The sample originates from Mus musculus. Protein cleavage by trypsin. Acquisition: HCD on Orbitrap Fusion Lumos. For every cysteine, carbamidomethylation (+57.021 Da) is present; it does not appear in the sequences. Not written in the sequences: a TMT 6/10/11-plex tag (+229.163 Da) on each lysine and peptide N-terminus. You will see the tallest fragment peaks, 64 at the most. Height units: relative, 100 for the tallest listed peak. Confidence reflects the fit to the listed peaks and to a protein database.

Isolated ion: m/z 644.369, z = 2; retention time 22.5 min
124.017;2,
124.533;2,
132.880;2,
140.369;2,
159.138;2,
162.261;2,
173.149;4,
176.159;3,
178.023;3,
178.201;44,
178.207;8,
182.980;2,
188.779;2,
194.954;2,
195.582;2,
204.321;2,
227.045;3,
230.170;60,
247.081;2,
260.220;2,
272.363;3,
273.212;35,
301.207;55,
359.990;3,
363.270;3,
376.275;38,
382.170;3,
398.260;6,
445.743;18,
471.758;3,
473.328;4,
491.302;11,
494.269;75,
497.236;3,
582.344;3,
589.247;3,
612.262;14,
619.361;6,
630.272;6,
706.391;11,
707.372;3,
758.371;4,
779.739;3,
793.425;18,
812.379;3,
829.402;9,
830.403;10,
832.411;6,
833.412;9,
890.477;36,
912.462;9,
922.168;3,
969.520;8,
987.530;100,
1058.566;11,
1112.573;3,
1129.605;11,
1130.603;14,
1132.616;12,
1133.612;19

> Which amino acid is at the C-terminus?
K (lysine).

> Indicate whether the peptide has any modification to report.
The answer is no.

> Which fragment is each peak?
376.28: y1 +K; 491.30: y2 +D; 619.36: y3 +Q; 706.39: y4 +S; 793.43: y5 +S; 890.48: y6 +P; 445.74: y6^2; 987.53: y7 +P; 494.27: y7^2; 301.21: b1 +A; 398.26: b2 +P; 582.34: b4 +PS; 912.46: b7 +SQD; 969.52: y7-H2O; 273.21: a1; 497.24: internal PPSSQ; 612.26: internal PPSSQD; 230.17: cleaved tag

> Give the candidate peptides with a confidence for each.
APPSSQDK
How sure: near certain